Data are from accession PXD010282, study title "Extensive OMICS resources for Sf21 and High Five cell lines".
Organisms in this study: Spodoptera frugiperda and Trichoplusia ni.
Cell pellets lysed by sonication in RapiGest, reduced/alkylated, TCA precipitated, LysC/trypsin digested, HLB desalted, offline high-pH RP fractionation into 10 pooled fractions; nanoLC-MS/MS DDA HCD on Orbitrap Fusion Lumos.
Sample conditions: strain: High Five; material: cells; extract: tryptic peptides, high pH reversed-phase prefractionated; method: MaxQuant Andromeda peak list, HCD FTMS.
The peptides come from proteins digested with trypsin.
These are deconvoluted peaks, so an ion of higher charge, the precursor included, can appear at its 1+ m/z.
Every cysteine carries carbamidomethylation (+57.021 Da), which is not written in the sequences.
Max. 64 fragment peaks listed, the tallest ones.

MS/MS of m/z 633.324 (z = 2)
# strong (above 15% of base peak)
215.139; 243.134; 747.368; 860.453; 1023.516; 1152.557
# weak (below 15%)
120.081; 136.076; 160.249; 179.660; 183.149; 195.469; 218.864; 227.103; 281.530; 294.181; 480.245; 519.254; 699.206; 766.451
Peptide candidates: {"IEYIN(-17.03)GLGEFK": 0.70, "another sequence or form": 0.30}
Measured neutral mass: 1264.633 Da
Fragment matches:
1023.516 → y(9)
215.139 → a(2)
243.134 → b(2)
747.368 → y(7)
1152.557 → y(10)
860.453 → y(8)
294.181 → y(2)
136.076 → immonium Y
480.245 → y(4)
120.081 → immonium F